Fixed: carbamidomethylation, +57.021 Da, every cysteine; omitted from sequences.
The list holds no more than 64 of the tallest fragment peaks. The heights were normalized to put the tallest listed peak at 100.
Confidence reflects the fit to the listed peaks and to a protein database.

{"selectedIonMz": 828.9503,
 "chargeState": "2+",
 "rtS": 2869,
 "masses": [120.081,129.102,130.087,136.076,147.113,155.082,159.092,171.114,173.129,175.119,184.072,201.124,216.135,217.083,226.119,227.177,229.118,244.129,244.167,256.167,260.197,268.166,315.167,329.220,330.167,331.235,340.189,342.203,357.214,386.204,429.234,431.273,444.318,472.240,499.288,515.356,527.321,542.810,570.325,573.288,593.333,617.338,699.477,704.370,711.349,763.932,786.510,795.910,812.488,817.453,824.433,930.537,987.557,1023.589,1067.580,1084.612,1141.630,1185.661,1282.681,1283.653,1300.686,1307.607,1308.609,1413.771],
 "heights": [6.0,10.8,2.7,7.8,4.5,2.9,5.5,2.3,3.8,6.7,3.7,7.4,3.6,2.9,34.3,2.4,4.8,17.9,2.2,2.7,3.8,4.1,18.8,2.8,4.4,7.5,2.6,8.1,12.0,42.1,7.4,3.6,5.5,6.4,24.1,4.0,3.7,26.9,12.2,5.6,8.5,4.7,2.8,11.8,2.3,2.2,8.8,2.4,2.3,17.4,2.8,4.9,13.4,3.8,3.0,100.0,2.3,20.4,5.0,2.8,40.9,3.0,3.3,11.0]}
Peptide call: (+43.01)-SIIDTPGILSGEKQR
Chance of being right: 99%
Modified residues: carbamylation on the N-terminus
Theoretical neutral mass: 1655.8842 Da
Explained intensity: 76%
Bonds covered: 12 of 14
Taxon: Homo sapiens
Order not shown by the fragments: G11-E12, K13-Q14
Assignments: 155.082 (internal-PG); 171.114 (internal-GI); 173.129 (internal-LS-CO); 175.119 (y1+); 201.124 (internal-LS); 216.135 (a2+); 217.083 (internal-DT); 226.119 (b2-H2O+); 227.177 (internal-II); 229.118 (internal-ID); 244.129 (b2+); 268.166 (internal-PGI); 315.167 (internal-GEK); 329.220 (a3+); 330.167 (internal-IDT); 342.203 (internal-IID); 357.214 (b3+); 386.204 (internal-EKQ); 431.273 (y3+); 472.240 (b4+); 542.810 (y10++); 573.288 (b5+); 593.333 (y11++); 617.338 (y5+); 704.370 (y6+); 763.932 (y14++); 817.453 (y7+); 930.537 (y8+); 987.557 (y9+); 1067.580 (y10-NH3+); 1084.612 (y10+); 1185.661 (y11+); 1282.681 (y12-H2O+); 1283.653 (y12-NH3+); 1300.686 (y12+); 1413.771 (y13+)

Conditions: The biological material was derived from Homo sapiens. Recorded for this sample: clinical group: histologically normal; time: adult; material: natural killer cells; extract: basic reversed-phase peptide fractionation; method: basic reversed-phase fractionation, LTQ Orbitrap Elite; fraction: 03. Fragmentation used: HCD.